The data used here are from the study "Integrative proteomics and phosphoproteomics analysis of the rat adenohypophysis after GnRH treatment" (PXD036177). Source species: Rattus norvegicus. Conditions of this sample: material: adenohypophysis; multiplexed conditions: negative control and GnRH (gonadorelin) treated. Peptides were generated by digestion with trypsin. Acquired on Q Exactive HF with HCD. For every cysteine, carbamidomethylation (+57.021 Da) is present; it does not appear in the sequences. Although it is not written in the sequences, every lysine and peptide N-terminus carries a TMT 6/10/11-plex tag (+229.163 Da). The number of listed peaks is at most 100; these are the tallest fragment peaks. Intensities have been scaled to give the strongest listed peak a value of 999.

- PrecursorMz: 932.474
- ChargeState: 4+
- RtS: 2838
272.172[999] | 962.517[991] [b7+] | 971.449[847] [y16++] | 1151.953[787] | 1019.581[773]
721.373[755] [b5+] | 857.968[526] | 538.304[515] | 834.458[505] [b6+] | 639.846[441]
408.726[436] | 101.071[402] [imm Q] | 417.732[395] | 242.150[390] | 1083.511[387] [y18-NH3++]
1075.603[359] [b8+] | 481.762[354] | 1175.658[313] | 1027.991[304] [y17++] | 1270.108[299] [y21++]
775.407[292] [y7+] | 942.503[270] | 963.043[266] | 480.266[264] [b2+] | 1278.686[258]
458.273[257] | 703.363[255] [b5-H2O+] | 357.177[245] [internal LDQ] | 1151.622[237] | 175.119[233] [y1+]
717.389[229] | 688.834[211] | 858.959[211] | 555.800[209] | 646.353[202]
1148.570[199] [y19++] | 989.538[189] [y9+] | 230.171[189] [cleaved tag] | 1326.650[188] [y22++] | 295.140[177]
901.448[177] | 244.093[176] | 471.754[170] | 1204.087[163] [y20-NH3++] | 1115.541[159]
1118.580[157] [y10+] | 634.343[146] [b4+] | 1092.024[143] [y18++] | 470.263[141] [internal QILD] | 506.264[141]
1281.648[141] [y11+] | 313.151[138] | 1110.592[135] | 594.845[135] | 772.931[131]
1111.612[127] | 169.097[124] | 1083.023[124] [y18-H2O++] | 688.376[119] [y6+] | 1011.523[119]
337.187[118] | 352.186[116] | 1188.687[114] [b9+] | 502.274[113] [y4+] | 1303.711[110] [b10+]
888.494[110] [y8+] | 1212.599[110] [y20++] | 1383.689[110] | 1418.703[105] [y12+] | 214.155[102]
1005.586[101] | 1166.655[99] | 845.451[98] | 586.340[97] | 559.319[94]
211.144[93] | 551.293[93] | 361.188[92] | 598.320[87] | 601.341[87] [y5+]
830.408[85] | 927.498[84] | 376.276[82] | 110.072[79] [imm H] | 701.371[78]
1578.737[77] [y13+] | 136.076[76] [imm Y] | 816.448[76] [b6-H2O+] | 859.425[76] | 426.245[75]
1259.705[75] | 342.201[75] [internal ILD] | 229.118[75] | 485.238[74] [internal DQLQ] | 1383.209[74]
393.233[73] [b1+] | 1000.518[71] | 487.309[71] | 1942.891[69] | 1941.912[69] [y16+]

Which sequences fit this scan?
YSPGSLQILDQLQLPEHCHYETLSSVQQAR
Assignment confidence: 99%

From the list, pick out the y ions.
y1, y4, y5, y6, y7, y8, y9, y10, y11, y12, y13, y16, y17, y18, y19, y20, y21 and y22.

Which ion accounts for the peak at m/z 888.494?
m/z 888.494 is due to y8+, that is, the last 8 residues (LSSVQQAR), charge 1+.

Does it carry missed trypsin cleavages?
No site was missed.

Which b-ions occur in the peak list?
b1, b2, b4, b5, b6, b7, b8, b9 and b10.